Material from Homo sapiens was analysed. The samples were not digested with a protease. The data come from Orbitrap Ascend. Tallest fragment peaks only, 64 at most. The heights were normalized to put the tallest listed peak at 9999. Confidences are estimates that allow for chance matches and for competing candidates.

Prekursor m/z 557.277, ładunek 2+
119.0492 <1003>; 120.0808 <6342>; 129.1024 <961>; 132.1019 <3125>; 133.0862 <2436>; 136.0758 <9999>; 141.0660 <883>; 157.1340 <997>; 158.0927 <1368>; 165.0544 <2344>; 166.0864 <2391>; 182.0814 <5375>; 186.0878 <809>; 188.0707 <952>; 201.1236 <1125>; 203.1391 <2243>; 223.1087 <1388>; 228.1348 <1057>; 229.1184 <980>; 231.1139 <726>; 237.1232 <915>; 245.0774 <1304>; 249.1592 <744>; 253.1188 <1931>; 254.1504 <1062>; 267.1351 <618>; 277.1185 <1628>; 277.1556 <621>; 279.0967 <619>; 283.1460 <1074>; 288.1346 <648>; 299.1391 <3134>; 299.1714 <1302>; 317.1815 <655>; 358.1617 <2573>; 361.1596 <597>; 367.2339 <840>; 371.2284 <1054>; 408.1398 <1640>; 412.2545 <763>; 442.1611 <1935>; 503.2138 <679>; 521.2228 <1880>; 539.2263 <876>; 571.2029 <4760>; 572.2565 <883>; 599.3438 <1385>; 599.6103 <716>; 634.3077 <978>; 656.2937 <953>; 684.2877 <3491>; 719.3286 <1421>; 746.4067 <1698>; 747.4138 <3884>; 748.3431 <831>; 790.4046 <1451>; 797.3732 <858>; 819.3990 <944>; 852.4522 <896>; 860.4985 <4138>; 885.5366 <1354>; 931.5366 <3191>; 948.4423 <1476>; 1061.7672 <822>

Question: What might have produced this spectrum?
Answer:
* YYDEIINAL 99%

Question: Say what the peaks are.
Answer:
136.0758,Y immonium
571.2029,b4+
684.2877,b5+
299.1391,a2+
132.1019,y1+
358.1617,internal DEI
203.1391,y2+
442.1611,b3+
521.2228,internal YDEI
408.1398,internal YDE
299.1714,y3-H2O+
656.2937,a5+
797.3732,b6+
412.2545,y4-H2O+
317.1815,y3+

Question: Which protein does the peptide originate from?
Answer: Plexin-B2 (PLXNB2, O15031), residues 1801 to 1809.

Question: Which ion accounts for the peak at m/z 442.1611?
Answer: The signal at m/z 442.1611 is annotated b3+: the first 3 residues (YYD), charge 1+.